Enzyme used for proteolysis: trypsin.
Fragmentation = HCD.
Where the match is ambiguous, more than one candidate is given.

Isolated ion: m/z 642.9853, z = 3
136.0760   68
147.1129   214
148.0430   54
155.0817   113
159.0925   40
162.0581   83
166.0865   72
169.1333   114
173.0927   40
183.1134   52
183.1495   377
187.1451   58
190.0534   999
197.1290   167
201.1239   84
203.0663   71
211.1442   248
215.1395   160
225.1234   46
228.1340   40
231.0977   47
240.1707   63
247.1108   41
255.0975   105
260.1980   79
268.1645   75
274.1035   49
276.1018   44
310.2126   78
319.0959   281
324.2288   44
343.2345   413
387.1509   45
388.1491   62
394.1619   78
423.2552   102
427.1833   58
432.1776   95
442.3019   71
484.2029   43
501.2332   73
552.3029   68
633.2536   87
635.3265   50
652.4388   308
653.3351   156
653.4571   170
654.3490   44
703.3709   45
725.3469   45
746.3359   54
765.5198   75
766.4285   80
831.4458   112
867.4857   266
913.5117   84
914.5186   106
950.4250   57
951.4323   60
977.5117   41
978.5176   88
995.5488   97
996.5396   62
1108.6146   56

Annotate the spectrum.
y1	147.1129
y2	260.1980
y3	423.2552
y4	552.3029
y6	766.4285
y7	867.4857
y8	995.5488
y9	1108.6146
b1	190.0534
b2	319.0959
b3	432.1776
y8-H2O	977.5117
y8-NH3	978.5176
b2-CH4SO	255.0975
a1	162.0581
internal-SDA	274.1035
internal-SDAN	388.1491
internal-TEY	394.1619
Y immonium	136.0760

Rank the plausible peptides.
(ac)-M(ox)ELSDANLQTLTEYLK
Chance of being right: 99%